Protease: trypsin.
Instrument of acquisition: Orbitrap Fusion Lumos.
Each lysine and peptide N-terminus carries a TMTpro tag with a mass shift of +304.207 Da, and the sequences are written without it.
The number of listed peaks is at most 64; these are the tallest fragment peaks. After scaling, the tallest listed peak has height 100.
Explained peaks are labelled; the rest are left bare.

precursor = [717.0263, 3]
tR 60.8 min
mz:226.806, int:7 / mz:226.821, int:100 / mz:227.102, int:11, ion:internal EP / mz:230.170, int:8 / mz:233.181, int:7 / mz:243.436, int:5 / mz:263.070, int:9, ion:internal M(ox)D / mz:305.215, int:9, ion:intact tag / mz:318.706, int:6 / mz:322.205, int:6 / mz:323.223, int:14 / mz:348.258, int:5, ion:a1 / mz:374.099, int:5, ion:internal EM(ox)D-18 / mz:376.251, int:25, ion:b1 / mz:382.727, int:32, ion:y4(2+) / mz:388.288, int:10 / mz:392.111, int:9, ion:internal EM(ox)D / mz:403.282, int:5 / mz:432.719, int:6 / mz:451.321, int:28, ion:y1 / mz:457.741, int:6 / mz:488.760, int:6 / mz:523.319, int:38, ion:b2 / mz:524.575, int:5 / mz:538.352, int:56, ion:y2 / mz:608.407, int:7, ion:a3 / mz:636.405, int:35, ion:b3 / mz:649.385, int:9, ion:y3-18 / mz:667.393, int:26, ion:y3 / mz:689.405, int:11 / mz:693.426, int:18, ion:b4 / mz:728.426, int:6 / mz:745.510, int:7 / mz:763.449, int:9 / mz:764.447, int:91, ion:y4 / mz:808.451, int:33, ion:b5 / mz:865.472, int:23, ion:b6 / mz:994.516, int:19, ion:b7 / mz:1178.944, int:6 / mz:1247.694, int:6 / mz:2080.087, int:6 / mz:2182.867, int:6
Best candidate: AFLGDGEM(ox)DEPESK [near certain]
Calculated mass: 2148.0542 Da
Matched intensity: 67%
Cleavages seen: 11 of 13
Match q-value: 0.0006
Measured neutral mass: 2148.057 Da